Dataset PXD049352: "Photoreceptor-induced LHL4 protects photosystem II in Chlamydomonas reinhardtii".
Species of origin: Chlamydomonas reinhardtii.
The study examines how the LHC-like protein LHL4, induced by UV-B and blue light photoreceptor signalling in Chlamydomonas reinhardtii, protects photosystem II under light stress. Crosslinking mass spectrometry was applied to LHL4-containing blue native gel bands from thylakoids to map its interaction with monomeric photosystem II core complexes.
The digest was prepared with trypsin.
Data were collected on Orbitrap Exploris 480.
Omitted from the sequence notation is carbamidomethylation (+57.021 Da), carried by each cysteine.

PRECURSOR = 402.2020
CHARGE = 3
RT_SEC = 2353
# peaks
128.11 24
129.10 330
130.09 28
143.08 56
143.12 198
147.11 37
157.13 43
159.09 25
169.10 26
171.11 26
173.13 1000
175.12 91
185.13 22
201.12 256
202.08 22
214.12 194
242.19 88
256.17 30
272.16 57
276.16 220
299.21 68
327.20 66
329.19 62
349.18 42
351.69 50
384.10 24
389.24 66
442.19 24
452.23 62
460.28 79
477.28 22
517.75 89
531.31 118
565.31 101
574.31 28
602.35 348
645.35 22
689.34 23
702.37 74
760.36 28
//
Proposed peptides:
1. GLGGSMHIYNR: 99%
Mods: none
Molecular formula: C51H81N17O15S
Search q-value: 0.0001
Protein: Pyruvate dehydrogenase E1 component subunit alpha (CHLRE_07g337650v5, A0A2K3DKC3)
Protein positions: 148-158
Fragment ions:
  143.12 a2
  565.31 y4
  175.12 y1
  517.75 y9 2+
  702.37 y5
  452.23 y3
  351.69 y5 2+
  171.11 b2